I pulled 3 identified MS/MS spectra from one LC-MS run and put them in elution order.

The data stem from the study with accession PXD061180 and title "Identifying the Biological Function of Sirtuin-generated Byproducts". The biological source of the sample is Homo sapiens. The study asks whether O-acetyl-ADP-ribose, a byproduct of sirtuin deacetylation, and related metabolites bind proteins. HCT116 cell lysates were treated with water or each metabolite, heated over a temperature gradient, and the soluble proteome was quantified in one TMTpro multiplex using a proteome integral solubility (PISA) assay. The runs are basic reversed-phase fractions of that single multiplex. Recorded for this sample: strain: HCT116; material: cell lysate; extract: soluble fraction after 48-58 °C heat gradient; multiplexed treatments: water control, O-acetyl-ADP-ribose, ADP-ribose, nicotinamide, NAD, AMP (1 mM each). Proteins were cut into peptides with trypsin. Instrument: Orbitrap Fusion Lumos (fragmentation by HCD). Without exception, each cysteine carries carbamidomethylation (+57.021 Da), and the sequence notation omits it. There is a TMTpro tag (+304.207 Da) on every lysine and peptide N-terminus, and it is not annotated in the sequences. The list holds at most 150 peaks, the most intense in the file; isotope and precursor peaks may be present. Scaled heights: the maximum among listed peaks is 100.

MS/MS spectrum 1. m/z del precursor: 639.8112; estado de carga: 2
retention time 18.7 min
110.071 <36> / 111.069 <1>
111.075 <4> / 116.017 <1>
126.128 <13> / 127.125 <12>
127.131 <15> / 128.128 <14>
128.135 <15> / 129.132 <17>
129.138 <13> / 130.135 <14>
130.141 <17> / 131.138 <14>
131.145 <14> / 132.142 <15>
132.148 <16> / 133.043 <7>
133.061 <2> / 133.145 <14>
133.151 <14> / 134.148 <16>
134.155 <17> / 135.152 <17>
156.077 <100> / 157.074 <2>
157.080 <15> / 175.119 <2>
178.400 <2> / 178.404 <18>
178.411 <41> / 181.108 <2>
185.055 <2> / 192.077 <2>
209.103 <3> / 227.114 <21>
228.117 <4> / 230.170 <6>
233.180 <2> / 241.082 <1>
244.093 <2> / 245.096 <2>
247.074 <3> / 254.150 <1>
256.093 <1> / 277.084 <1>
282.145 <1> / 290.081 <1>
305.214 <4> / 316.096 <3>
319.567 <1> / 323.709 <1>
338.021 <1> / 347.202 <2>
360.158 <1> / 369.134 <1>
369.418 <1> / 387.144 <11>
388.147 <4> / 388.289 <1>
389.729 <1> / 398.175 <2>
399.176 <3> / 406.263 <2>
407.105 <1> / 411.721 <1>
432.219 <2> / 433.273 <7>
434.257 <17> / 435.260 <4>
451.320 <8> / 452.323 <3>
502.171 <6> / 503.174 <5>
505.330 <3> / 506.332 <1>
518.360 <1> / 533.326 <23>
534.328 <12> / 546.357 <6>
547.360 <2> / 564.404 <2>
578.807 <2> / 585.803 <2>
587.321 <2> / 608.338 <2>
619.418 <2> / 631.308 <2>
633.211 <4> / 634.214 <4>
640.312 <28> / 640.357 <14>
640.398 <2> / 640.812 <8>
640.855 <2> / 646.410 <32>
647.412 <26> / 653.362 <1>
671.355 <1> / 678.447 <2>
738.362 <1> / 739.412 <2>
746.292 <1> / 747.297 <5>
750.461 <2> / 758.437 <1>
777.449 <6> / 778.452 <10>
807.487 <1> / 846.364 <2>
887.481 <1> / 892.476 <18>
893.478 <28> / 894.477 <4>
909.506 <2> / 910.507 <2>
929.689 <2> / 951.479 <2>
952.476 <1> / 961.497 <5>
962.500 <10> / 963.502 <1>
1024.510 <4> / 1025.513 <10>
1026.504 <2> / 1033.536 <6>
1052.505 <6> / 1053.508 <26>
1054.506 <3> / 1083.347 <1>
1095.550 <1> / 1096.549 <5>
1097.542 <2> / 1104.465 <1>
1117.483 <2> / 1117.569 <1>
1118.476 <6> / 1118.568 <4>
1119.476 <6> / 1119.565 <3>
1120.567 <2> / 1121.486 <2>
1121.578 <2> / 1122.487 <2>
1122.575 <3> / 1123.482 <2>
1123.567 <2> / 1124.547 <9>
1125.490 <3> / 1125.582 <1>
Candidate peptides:
1) EVLMDCAH 99%
Calculated mass: 1277.6069 Da; Share of listed intensity explained: 61%; Bonds covered: 7 of 7; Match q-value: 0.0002; Protein match: Coiled-coil domain-containing protein 25 (CCDC25, Q86WR0); Residues the ladder does not order: none
Fragment ions:
156.077  y1
110.071  immonium H
646.410  b3
647.412  b3 13C
533.326  b2
227.114  y2
892.476  b5
129.132  reporter ion
135.152  reporter ion
130.141  reporter ion
434.257  b1
134.155  reporter ion
134.148  reporter ion
132.148  reporter ion
128.135  reporter ion
127.131  reporter ion
157.080  y1 13C
132.142  reporter ion
131.138  reporter ion
130.135  reporter ion
128.128  reporter ion
131.145  reporter ion
133.145  reporter ion
133.151  reporter ion
129.138  reporter ion
126.128  reporter ion
127.125  reporter ion
534.328  b2 13C
387.144  y3
133.043  immonium C(cam)
502.171  y4
1052.505  b6
777.449  b4
388.147  y3 13C
633.211  y5
435.260  b1 13C
228.117  y2 13C
305.214  whole tag
1024.510  a6
111.075  immonium H 13C
505.330  a2
209.103  y2-H2O
247.074  internal MD
406.263  a1
407.105  internal MDC
746.292  y6
506.332  a2 13C
360.158  internal LMD
369.134  y3-H2O

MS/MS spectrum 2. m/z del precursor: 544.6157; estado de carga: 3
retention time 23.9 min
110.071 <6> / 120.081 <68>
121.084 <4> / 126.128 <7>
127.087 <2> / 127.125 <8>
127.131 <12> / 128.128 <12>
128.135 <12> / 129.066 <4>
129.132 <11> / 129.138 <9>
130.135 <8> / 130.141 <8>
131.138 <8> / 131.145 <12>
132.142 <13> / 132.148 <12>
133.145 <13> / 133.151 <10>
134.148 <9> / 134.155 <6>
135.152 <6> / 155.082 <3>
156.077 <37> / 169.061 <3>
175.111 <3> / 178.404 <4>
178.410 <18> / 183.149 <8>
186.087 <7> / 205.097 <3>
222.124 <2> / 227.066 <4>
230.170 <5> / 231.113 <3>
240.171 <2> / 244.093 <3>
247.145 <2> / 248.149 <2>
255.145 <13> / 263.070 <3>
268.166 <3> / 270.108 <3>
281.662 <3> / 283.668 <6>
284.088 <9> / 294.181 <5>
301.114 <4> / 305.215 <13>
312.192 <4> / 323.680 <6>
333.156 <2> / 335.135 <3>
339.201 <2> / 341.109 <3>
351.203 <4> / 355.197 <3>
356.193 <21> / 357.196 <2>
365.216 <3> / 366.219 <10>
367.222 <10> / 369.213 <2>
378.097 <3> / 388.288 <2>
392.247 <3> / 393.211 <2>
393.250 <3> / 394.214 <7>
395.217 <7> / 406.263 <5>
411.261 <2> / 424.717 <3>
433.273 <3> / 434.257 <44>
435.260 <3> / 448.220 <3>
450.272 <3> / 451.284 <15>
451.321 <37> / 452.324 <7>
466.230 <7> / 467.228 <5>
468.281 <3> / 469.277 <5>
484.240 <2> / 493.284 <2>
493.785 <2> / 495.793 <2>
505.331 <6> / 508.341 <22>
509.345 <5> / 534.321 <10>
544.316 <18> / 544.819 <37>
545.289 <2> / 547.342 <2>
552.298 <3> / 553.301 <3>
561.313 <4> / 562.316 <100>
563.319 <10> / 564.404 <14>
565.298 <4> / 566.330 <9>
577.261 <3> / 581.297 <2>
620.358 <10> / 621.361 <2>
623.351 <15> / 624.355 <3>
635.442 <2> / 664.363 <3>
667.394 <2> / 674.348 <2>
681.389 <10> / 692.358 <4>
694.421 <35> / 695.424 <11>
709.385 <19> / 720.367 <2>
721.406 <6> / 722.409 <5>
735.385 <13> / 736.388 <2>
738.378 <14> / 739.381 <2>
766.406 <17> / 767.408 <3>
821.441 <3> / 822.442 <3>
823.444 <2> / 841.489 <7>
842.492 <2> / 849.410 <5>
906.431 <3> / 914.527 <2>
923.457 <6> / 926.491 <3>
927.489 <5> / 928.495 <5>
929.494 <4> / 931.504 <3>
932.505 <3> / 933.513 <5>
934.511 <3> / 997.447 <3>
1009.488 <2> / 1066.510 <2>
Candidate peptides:
1) EQFGQDGPITVH 99%
Calculated mass: 1630.8276 Da; Share of listed intensity explained: 57%; Bonds covered: 11 of 11; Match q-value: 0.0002; Protein match: Receptor-type tyrosine-protein phosphatase F (PTPRF, P10586); Residues the ladder does not order: none
Fragment ions:
562.316  b2
120.081  immonium F
434.257  b1
156.077  y1
356.193  y3
709.385  b3
766.406  b4
623.351  y6
738.378  y7
132.142  reporter ion
255.145  y2
133.145  reporter ion
305.215  whole tag
128.135  reporter ion
128.128  reporter ion
127.131  reporter ion
131.145  reporter ion
132.148  reporter ion
129.132  reporter ion
681.389  a3
534.321  a2
563.319  b2 13C
133.151  reporter ion
129.138  reporter ion
134.148  reporter ion
566.330  y5
131.138  reporter ion
130.135  reporter ion
130.141  reporter ion
127.125  reporter ion
126.128  reporter ion
186.087  internal GQ
135.152  reporter ion
110.071  immonium H
923.457  y9
283.668  y5^2+
134.155  reporter ion
406.263  a1
469.277  y4
849.410  y8-NH3
294.181  internal PIT-H2O
312.192  internal PIT
692.358  b3-NH3
301.114  internal GQD
121.084  immonium F 13C
906.431  y9-NH3
244.093  internal QD
767.408  b4 13C
205.097  internal FG
435.260  b1 13C
268.166  internal GPI
624.355  y6 13C
270.108  internal DGP
424.717  y8-H2O^2+
155.082  internal GP
739.381  y7 13C
127.087  internal GP-CO
411.261  internal PITV
333.156  internal QFG
1066.510  b7
369.213  internal GPIT
1009.488  b6
357.196  y3 13C
720.367  y7-H2O

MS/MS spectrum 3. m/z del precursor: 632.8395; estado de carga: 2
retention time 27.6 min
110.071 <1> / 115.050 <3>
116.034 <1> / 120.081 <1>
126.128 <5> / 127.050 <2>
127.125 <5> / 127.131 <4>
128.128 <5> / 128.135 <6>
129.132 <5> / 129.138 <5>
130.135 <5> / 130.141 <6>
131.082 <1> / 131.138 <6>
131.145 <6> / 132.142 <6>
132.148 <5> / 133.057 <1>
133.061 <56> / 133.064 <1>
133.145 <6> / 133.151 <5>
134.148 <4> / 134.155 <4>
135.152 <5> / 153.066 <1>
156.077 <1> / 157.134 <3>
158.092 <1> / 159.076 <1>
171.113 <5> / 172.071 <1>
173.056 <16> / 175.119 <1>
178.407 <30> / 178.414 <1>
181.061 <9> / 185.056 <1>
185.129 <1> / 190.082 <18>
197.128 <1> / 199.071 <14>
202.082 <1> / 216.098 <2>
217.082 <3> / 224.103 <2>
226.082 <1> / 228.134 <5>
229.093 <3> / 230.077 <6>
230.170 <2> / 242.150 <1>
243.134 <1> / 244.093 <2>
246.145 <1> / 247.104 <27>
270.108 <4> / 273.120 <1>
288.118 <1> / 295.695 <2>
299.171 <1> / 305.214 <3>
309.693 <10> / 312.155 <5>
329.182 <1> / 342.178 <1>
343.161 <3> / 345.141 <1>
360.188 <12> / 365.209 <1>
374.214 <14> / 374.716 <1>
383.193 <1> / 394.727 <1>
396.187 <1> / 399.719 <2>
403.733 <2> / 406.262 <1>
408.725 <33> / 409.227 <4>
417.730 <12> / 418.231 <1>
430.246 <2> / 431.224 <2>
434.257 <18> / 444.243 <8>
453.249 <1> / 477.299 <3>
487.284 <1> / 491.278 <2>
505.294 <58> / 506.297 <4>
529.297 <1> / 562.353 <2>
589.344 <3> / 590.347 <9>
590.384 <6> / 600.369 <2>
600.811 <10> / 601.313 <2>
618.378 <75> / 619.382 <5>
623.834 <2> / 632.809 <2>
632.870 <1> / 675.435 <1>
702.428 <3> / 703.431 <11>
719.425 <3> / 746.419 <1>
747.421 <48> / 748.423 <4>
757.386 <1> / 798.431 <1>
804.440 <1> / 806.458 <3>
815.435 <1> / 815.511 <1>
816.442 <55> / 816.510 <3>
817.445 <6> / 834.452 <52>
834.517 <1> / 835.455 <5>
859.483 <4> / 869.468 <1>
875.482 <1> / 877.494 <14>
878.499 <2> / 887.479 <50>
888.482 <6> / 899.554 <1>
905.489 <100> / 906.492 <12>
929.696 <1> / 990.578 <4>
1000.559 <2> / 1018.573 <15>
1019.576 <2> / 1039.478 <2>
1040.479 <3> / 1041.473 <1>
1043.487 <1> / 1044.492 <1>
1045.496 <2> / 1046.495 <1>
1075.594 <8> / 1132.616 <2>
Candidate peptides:
1) EAIESAIGGN 99%
Calculated mass: 1263.6631 Da; Share of listed intensity explained: 73%; Bonds covered: 9 of 9; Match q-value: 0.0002; Protein match: Dynein light chain Tctex-type 1 (DYNLT1, P63172); Residues the ladder does not order: none
Fragment ions:
905.489  b6
618.378  b3
505.294  b2
816.442  b5-H2O
834.452  b5
887.479  b6-H2O
747.421  b4
247.104  y3
190.082  y2
434.257  b1
173.056  y2-NH3
1018.573  b7
199.071  internal ES-H2O
877.494  a6
906.492  b6 13C
360.188  y4
1075.594  b8
590.384  a3
888.482  b6-H2O 13C
128.135  reporter ion
133.145  reporter ion
132.142  reporter ion
131.138  reporter ion
230.077  y3-NH3
130.141  reporter ion
131.145  reporter ion
817.445  b5-H2O 13C
835.455  b5 13C
129.132  reporter ion
127.125  reporter ion
228.134  internal IGG
128.128  reporter ion
133.151  reporter ion
171.113  internal IG
619.382  b3 13C
130.135  reporter ion
132.148  reporter ion
129.138  reporter ion
126.128  reporter ion
135.152  reporter ion
134.155  reporter ion
748.423  b4 13C
127.131  reporter ion
506.297  b2 13C
134.148  reporter ion
990.578  a7
270.108  internal ESA-H2O
157.134  internal AI-CO
115.050  y1-H2O
806.458  a5
217.082  internal ES
719.425  a4
229.093  y3-H2O
343.161  y4-NH3
477.299  a2
305.214  whole tag
1019.576  b7 13C
623.834  prec-H2O^2+
878.499  a6 13C
1132.616  b9
1000.559  b7-H2O
431.224  y5
600.369  b3-H2O
172.071  y2-H2O
131.082  internal SA-CO
406.262  a1
185.129  internal AI
299.171  internal AIGG
159.076  internal SA
288.118  internal ESA
329.182  internal SAIG
243.134  internal IE
242.150  internal AIG
342.178  y4-H2O
487.284  b2-H2O
116.034  y1-NH3